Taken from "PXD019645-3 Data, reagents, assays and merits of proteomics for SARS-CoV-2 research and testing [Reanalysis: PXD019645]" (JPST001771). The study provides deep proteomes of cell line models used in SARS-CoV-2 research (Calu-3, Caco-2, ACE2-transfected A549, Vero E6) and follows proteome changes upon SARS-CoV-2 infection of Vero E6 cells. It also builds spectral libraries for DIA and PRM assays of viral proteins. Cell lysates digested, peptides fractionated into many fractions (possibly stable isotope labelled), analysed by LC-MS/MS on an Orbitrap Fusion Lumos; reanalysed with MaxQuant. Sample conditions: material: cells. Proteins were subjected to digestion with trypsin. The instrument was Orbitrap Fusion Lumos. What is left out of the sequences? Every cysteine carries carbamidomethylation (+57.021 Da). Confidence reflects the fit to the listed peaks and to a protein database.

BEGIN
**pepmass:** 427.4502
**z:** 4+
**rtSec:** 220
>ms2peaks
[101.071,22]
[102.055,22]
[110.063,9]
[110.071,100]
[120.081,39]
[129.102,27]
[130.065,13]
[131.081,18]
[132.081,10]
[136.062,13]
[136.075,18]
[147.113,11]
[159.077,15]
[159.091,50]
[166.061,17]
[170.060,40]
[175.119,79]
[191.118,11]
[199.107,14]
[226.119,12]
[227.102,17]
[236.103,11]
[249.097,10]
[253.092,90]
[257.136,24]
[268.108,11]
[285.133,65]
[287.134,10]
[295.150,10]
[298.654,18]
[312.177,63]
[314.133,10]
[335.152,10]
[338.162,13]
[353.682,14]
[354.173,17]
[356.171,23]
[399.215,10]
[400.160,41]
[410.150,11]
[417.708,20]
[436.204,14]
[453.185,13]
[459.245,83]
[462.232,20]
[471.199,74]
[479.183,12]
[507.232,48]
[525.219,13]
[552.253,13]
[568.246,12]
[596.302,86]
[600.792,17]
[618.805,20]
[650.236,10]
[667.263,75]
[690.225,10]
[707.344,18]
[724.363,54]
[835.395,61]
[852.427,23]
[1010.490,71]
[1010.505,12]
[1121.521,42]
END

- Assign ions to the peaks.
  175.119: y1 | 312.177: y2 | 459.245: y3 | 596.302: y4 | 298.654: y4++ | 724.363: y5 | 852.427: y6 | 462.232: y7++ | 1010.490: y8 | 356.171: b3 | 471.199: b4 | 236.103: b4++ | 568.246: b5 | 295.150: y2-NH3 | 354.173: y5-NH3++ | 835.395: y6-NH3 | 1121.521: y9-H2O | 338.162: b3-H2O | 453.185: b4-H2O | 191.118: a2 | 131.081: internal SA-CO | 159.077: internal SA | 199.107: internal PE-CO | 227.102: internal PE | 253.092: internal HD | 285.133: internal FH | 287.134: internal SAQ | 314.133: internal PES | 400.160: internal FHD | 101.071: Imm-Q | 102.055: Imm-E | 110.071: Imm-H | 120.081: Imm-F

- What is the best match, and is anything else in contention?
  AFHDPESAQQHFHR [0.99]

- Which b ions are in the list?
  b3, b4 and b5.